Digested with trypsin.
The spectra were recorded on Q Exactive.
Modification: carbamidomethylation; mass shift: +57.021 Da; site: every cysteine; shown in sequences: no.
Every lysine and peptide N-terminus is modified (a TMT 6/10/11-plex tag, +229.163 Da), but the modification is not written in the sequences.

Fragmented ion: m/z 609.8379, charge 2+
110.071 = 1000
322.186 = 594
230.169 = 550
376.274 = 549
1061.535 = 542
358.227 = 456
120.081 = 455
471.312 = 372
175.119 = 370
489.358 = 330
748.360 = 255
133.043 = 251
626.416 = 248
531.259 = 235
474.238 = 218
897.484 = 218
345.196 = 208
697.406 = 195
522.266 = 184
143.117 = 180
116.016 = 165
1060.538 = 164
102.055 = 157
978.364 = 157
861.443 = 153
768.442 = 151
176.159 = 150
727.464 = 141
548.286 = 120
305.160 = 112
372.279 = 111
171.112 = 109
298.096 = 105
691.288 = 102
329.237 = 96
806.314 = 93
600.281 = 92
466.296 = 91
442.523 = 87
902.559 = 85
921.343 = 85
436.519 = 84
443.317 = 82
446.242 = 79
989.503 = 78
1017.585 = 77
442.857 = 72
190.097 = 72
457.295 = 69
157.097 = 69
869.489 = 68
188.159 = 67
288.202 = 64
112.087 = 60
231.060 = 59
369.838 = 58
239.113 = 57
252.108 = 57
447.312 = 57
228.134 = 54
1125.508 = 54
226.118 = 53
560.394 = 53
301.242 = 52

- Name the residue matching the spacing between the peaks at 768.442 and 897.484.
  That is a gap of 129.042, so it matches glutamate (E) (residue mass 129.043).

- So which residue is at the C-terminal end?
  Arginine [R].

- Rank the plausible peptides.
  QLPEAEFR (0.99)

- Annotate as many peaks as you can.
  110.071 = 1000 unknown
322.186 = 594 y(2)+
230.169 = 550 whole tag
376.274 = 549 unknown
1061.535 = 542 unknown
358.227 = 456 b(1)+
120.081 = 455 immonium F
471.312 = 372 b(2)+
175.119 = 370 y(1)+
489.358 = 330 unknown
748.360 = 255 y(6)+
133.043 = 251 unknown
626.416 = 248 unknown
531.259 = 235 unknown
474.238 = 218 unknown
897.484 = 218 b(6)+
345.196 = 208 unknown
697.406 = 195 b(4)+
522.266 = 184 y(4)+
143.117 = 180 unknown
116.016 = 165 unknown
1060.538 = 164 unknown
102.055 = 157 immonium E
978.364 = 157 unknown
861.443 = 153 y(7)+
768.442 = 151 b(5)+
176.159 = 150 unknown
727.464 = 141 unknown
548.286 = 120 unknown
305.160 = 112 y(2)-NH3+
372.279 = 111 unknown
171.112 = 109 unknown
298.096 = 105 unknown
691.288 = 102 unknown
329.237 = 96 unknown
806.314 = 93 unknown
600.281 = 92 unknown
466.296 = 91 unknown
442.523 = 87 unknown
902.559 = 85 unknown
921.343 = 85 unknown
436.519 = 84 unknown
443.317 = 82 a(2)+
446.242 = 79 unknown
989.503 = 78 unknown
1017.585 = 77 unknown
442.857 = 72 unknown
190.097 = 72 unknown
457.295 = 69 unknown
157.097 = 69 unknown
869.489 = 68 a(6)+
188.159 = 67 unknown
288.202 = 64 unknown
112.087 = 60 immonium R-NH3
231.060 = 59 unknown
369.838 = 58 unknown
239.113 = 57 unknown
252.108 = 57 unknown
447.312 = 57 unknown
228.134 = 54 unknown
1125.508 = 54 unknown
226.118 = 53 unknown
560.394 = 53 unknown
301.242 = 52 unknown

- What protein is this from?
  RRM domain-containing protein (NEMVEDRAFT_v1g100191, A7S105), residues 101 to 108.

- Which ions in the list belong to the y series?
  y1, y2, y4, y6 and y7.